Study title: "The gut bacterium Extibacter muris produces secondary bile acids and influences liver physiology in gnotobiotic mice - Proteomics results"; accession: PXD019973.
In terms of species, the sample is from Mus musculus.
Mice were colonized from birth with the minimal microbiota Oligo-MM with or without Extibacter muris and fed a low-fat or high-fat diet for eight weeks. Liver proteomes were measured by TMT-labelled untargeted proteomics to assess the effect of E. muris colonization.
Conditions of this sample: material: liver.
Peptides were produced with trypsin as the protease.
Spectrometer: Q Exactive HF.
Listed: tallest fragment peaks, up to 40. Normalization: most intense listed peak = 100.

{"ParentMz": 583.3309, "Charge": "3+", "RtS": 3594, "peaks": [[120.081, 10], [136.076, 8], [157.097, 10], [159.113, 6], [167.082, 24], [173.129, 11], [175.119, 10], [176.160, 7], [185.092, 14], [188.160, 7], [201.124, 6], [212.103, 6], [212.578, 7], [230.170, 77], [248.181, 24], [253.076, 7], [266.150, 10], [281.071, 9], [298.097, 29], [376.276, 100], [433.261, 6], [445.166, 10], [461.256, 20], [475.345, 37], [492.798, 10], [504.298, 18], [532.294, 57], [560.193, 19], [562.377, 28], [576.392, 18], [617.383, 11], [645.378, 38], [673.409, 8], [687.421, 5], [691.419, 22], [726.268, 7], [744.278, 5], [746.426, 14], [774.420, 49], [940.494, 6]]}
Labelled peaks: 376.276: y1 +K[TMT6plex], 475.345: y2 +V, 562.377: y3 +S, 691.419: y4 +E, 461.256: b3 +[TMT6plex]-SGS, 532.294: b4 +A, 645.378: b5 +L, 774.420: b6 +E, 673.409: y4-H2O, 940.494: b8-H2O, 433.261: a3, 504.298: a4, 617.383: a5, 746.426: a6, 157.097: int. PS-CO, 167.082: int. PS-H2O, 185.092: int. PS, 230.170: intact tag
ID: [TMT6plex]-SGSALEPSVESVK[TMT6plex] - almost certain, 99%
Monoisotopic mass: 1746.9769 Da | Precursor mass error: -3.5 ppm | Share of listed intensity explained: 70% | Cleavages seen: 8 of 12 | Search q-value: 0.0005 | Organism: Mus musculus | Precursor neutral mass: 1746.971 Da | Order not fixed by the main ion series: S1-S3, P7-V9